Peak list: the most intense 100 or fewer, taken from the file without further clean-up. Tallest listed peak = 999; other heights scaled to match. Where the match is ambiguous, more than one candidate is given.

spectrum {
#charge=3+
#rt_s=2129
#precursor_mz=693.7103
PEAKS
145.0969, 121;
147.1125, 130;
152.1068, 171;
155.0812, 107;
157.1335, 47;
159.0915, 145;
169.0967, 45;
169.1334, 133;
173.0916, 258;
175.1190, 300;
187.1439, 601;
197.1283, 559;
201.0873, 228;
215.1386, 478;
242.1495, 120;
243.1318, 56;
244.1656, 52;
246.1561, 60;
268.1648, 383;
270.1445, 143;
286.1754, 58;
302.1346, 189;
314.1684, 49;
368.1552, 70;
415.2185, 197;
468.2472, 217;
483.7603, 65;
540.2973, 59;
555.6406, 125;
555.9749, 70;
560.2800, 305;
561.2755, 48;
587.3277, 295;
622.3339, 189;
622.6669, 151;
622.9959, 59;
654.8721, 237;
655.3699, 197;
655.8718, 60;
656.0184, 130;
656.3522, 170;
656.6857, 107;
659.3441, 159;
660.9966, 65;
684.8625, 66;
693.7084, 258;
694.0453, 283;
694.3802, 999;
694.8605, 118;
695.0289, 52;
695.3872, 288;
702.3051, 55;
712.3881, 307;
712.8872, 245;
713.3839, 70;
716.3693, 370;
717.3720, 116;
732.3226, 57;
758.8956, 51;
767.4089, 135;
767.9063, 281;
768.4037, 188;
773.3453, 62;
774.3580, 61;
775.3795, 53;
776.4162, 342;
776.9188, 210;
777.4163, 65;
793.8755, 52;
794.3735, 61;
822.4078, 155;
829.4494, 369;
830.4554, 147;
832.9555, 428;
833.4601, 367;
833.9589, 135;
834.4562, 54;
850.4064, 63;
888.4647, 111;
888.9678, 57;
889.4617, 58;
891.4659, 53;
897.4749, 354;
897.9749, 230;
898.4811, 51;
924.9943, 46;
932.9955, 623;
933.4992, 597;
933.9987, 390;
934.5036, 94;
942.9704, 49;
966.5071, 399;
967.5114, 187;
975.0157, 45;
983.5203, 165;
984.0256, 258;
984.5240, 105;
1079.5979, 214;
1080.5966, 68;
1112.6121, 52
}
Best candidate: LTAELQDTKLHLEGQQVR
Probability: 99%
Modifications: none
Formula: C89H151N27O30
Error: -1.4 ppm
Intensity explained: 75%
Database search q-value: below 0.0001
Protein match: Unconventional myosin-XVIIIa (MYO18A, Q92614)
Taxon: Homo sapiens
Observed mass: 2078.109 Da
Residues the ladder does not order: T8-K9, G14-V17
Peak identities: 145.0969 = TA-CO internal | 155.0812 = TA-H2O internal | 173.0916 = TA internal | 175.1190 = y1 | 187.1439 = a2 | 197.1283 = b2-H2O | 201.0873 = AE internal | 215.1386 = b2 | 242.1495 = LQ internal | 243.1318 = EL internal | 268.1648 = b3-H2O | 286.1754 = b3 | 302.1346 = TAE internal | 314.1684 = AEL internal | 415.2185 = b4 | 483.7603 = y8++ | 540.2973 = y9++ | 587.3277 = y5 | 622.3339 = y16+++ | 622.6669 = y16+++ isotope | 622.9959 = y16+++ 2nd isotope | 654.8721 = y11++ | 655.3699 = y11++ isotope | 655.8718 = y11++ 2nd isotope | 656.0184 = y17+++ | 656.3522 = b6 | 693.7084 = prec+++ | 694.0453 = prec+++ isotope | 712.3881 = y12++ | 712.8872 = y12++ isotope | 713.3839 = y12++ 2nd isotope | 716.3693 = y6 | 717.3720 = y6 isotope | 767.4089 = y13-H2O++ | 767.9063 = y13-NH3++ | 768.4037 = y13-NH3++ isotope | 776.4162 = y13++ | 776.9188 = y13++ isotope | 777.4163 = y13++ 2nd isotope | 829.4494 = y7 | 830.4554 = y7 isotope | 832.9555 = y14++ | 833.4601 = y14++ isotope | 833.9589 = y14++ 2nd isotope | 834.4562 = y14++ 3rd isotope | 888.4647 = y15-H2O++ | 888.9678 = y15-H2O++ isotope | 889.4617 = y15-H2O++ 2nd isotope | 897.4749 = y15++ | 897.9749 = y15++ isotope | 898.4811 = y15++ 2nd isotope | 932.9955 = y16++ | 933.4992 = y16++ isotope | 933.9987 = y16++ 2nd isotope | 934.5036 = y16++ 3rd isotope | 966.5071 = y8 | 967.5114 = y8 isotope | 975.0157 = y17-NH3++ | 983.5203 = y17++ | 984.0256 = y17++ isotope | 984.5240 = y17++ 2nd isotope | 1079.5979 = y9 | 1080.5966 = y9 isotope

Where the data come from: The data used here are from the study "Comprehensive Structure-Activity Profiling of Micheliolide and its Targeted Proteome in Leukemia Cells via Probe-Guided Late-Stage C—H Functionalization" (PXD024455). Organism(s): Homo sapiens. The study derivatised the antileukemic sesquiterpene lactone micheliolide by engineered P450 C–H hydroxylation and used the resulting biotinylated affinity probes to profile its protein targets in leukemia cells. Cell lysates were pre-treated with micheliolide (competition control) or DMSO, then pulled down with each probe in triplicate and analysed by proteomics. Sample conditions: strain: M9-ENL1; material: cell lysate; extract: neutravidin pull-down with biotinylated micheliolide probe. The protein sample was treated with trypsin for digestion. Setup: Q Exactive Plus, HCD.